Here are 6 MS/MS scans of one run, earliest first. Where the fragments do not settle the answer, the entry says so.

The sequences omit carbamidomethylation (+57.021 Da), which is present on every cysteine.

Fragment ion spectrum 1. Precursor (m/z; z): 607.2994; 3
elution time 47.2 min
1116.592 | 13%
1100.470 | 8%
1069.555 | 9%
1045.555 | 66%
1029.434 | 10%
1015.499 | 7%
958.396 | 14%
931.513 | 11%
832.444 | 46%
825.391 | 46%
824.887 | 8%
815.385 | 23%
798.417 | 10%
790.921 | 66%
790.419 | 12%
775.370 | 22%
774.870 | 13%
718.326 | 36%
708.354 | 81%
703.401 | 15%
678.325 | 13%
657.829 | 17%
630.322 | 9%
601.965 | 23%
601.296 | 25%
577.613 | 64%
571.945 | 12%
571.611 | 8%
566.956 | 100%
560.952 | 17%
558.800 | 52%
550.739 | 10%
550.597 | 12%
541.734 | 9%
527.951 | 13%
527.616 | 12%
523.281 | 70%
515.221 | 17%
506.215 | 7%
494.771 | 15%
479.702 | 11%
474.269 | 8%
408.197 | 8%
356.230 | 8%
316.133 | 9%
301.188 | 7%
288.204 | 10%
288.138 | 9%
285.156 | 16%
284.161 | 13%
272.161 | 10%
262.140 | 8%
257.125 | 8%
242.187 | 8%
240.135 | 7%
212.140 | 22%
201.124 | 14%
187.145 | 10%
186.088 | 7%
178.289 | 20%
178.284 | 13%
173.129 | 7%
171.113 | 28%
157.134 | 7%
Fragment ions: nothing assigned
Putative peptide: unidentified

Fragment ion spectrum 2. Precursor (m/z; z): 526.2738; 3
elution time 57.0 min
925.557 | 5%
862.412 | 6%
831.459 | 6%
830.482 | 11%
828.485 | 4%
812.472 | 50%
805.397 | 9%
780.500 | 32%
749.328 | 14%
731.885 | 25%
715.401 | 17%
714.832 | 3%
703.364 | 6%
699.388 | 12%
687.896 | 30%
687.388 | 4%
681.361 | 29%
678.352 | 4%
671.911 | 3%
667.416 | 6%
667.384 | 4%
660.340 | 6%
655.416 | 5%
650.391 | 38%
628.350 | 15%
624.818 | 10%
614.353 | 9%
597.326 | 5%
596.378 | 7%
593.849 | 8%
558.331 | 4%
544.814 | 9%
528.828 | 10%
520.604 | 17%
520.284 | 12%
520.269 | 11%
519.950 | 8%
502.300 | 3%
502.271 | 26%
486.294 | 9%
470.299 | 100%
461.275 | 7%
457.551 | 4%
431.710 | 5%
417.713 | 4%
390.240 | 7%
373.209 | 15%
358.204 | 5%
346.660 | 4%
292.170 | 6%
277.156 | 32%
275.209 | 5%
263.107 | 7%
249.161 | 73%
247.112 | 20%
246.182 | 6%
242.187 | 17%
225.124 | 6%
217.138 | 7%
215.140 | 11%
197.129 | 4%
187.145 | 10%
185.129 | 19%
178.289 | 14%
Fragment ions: 358.204 [y6(2+)], 373.209 [y3], 431.710 [b7(2+)], 486.294 [y4], 520.269 [prec-18(3+)], 520.604 [prec-18(3+) iso1], 597.326 [y5-17], 614.353 [y5], 715.401 [y6], 749.328 [b6], 828.485 [y7], 862.412 [b7]
Putative peptide: ATHYFELTQLPEK
Match probability: 90%
Other possibilities: -

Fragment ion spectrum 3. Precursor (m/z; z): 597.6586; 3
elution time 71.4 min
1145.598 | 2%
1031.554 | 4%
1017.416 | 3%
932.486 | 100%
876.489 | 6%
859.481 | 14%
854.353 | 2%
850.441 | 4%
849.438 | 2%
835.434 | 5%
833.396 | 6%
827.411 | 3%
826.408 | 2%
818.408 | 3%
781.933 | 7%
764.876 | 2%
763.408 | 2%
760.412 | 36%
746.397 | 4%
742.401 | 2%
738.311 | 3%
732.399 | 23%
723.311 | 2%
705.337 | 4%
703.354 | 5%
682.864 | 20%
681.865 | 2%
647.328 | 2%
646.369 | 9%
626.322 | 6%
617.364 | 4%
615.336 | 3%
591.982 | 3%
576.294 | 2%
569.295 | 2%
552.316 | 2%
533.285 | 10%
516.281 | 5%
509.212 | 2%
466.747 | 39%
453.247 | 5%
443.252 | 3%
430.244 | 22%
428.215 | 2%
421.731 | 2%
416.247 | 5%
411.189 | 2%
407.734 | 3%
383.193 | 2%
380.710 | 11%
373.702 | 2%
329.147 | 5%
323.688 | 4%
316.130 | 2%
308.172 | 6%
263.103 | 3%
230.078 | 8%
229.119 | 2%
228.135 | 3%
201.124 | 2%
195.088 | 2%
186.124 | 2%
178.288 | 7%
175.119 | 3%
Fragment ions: 175.119 [y1], 195.088 [b2], 228.135 [int. LN], 308.172 [b3], 316.130 [int. PW(+31.99)], 323.688 [b7(2+)], 380.710 [b8(2+)], 421.731 [b9-17(2+)], 430.244 [b9(2+)], 443.252 [int. TELV], 453.247 [int. PGALN], 466.747 [y7(2+)], 516.281 [y8(2+)], 533.285 [b6], 552.316 [int. PGALNV], 591.982 [prec-17(3+)], 617.364 [y5], 646.369 [b7], 742.401 [y13(2+)], 760.412 [b8], 818.408 [y6-17], 835.434 [y6], 859.481 [b9], 932.486 [y7], 1031.554 [y8], 1145.598 [y9]
Putative peptide: GHIPGALNVPW(+31.99)TELVR
Match probability: 90%
Other possibilities: -

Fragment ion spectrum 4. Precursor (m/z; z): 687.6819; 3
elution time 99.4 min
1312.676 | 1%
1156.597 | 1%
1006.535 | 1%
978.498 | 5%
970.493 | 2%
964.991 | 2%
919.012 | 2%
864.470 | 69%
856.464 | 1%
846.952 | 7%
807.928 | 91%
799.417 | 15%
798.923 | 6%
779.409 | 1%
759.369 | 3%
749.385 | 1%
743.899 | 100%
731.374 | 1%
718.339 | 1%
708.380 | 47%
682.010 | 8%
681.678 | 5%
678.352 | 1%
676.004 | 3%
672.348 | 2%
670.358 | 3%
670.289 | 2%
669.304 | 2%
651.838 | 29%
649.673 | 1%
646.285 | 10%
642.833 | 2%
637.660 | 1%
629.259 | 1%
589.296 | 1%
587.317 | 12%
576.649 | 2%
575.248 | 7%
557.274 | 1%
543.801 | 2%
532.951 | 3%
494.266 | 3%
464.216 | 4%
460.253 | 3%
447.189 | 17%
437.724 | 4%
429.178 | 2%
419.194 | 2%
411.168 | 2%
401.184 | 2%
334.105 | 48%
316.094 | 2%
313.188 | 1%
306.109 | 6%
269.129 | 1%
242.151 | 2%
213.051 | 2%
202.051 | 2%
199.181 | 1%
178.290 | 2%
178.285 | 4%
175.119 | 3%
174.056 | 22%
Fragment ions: 175.119 [y1], 242.151 [int. LQ], 306.109 [a2], 313.188 [int. LQA], 316.094 [b2-18], 334.105 [b2], 419.194 [a3], 429.178 [b3-18], 437.724 [y7(2+)], 447.189 [b3], 460.253 [y4], 494.266 [y8(2+)], 543.801 [y9(2+)], 575.248 [b4], 576.649 [y15(3+)], 587.317 [y10(2+)], 589.296 [y5], 629.259 [b5-17], 642.833 [y11-18(2+)], 646.285 [b5], 651.838 [y11(2+)], 672.348 [b11(2+)], 681.678 [prec-18(3+)], 682.010 [prec-17(3+)], 708.380 [y12(2+)], 718.339 [y6], 731.374 [a6], 743.899 [y13(2+)], 759.369 [b6], 798.923 [y14-18(2+)], 799.417 [y14-17(2+)], 807.928 [y14(2+)], 864.470 [y15(2+)], 964.991 [y16-17(2+)], 970.493 [y8-17], 1156.597 [y10-17]
Putative peptide: DW(+31.99)LQAIESVIREEGVER
Match probability: 90%
Other possibilities: -

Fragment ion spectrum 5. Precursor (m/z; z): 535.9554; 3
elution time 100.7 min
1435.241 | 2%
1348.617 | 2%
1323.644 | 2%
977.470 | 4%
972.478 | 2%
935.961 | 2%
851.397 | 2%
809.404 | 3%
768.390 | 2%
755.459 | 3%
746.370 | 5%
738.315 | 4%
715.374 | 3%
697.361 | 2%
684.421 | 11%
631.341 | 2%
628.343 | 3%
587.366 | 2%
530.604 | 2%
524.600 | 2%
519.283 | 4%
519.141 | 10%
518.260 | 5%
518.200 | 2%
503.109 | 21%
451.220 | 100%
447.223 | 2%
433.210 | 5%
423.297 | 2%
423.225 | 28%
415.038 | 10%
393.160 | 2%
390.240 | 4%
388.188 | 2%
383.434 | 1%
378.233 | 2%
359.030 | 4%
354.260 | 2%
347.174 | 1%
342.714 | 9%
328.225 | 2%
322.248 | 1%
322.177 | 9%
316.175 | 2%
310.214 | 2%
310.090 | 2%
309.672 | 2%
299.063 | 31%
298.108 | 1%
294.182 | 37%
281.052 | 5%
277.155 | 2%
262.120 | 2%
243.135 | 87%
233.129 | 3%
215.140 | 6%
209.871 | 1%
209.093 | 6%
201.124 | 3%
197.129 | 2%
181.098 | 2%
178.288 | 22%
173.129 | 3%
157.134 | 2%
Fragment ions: 173.129 [a2], 201.124 [b2], 342.714 [y5(2+)], 378.233 [y6(2+)], 587.366 [y4], 684.421 [y5], 738.315 [b6], 755.459 [y6], 851.397 [b7]
Putative peptide: SLVDCYLAPLLWR
Match probability: 55%
Other possibilities: -

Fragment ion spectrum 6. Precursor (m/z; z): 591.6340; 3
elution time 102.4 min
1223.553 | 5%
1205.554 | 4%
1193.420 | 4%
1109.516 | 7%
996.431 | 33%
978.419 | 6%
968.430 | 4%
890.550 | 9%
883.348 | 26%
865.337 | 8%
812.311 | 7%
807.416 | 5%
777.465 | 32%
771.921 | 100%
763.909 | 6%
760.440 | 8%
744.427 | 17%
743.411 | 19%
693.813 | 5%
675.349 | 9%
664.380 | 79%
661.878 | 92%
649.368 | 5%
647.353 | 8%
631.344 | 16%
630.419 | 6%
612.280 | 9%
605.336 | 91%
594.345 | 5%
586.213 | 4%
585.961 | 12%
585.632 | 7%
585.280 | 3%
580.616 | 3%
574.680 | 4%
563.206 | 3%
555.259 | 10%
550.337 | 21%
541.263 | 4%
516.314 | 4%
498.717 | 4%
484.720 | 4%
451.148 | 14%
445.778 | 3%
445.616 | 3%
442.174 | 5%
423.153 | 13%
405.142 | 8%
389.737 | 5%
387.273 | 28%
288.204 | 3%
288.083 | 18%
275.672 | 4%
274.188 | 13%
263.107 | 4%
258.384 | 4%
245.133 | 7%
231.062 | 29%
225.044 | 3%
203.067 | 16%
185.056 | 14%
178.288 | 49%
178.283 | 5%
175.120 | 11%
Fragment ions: 175.120 [y1], 203.067 [a2], 231.062 [b2], 274.188 [y2], 275.672 [y4(2+)], 288.083 [b3], 387.273 [y3], 423.153 [a4], 445.778 [y7(2+)], 451.148 [b4], 550.337 [y4], 585.632 [prec-18(3+)], 585.961 [prec-17(3+)], 605.336 [y10(2+)], 647.353 [y5-17], 661.878 [y11(2+)], 664.380 [y5], 743.411 [y12(2+)], 760.440 [y6-17], 771.921 [y13(2+)], 777.465 [y6], 812.311 [b7], 865.337 [b8-18], 883.348 [b8], 890.550 [y7], 978.419 [b9-18], 996.431 [b9], 1109.516 [b10], 1205.554 [b11-18], 1223.553 [b11]
Putative peptide: DDGYLPEALLNYLVR and a sodium ion in place of a proton (+21.982 Da), position not fixed by the fragments
Match probability: 90%
Other possibilities: -

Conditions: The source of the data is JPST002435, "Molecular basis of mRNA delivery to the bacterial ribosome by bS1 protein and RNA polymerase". Source organism: Escherichia coli. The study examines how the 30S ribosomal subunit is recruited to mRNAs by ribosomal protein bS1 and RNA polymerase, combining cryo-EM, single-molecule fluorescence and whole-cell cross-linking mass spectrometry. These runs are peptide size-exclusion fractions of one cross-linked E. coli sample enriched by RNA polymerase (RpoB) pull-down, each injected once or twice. Sample conditions: fraction: peptide SEC fraction 10. Enzyme: trypsin. The instrument in this experiment was Orbitrap Fusion Lumos; ions were fragmented by HCD.